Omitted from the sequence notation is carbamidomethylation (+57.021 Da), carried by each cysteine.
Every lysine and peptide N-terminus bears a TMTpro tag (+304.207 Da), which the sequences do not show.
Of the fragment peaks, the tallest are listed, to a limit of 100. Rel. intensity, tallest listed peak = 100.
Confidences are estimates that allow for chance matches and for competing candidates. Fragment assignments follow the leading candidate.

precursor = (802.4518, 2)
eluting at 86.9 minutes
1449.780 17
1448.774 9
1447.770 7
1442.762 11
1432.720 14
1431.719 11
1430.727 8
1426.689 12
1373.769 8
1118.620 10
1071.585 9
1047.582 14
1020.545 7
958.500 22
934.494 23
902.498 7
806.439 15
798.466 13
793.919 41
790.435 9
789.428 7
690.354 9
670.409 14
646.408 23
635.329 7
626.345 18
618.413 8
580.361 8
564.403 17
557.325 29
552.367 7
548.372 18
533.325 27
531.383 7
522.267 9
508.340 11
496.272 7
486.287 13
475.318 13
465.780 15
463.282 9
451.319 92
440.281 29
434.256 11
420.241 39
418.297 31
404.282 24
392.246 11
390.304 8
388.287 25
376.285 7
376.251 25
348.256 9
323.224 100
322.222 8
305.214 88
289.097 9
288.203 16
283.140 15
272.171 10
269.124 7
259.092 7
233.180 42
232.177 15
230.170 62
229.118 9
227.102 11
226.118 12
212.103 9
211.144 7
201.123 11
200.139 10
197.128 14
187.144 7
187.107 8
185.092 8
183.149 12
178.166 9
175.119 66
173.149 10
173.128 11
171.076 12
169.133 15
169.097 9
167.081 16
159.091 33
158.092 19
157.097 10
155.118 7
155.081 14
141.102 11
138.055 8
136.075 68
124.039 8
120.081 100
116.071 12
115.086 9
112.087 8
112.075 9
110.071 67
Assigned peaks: y1+ +K 451.319 | y2+ +L 564.403 | y4+ +SM[Oxidation] 798.466 | y5+ +C 958.500 | y6+ +L 1071.585 | b1+ +I 418.297 | b2+ +D 533.325 | b3+ +L 646.408 | b4+ +C 806.439 | a1+ 390.304 | a3+ 618.413 | intact tag 305.214
Candidates:
- IDLCSM[Oxidation]LK, probability 0.90
Formula: C57[13C]14H124N12[15N]4O20S2 | Calculated mass: 1602.8970 Da | Error: -5.0 ppm | Backbone bonds with an ion: 6 of 7 | From protein: A-kinase anchor protein 7 isoform gamma (AKAP7, Q9P0M2) | Protein's organism: Homo sapiens | Observed mass: 1602.889 Da

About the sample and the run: The sample material stems from Homo sapiens. Peptides were generated by digestion with trypsin. The fragmentation method was HCD, and the measurements were made on Orbitrap Exploris 480.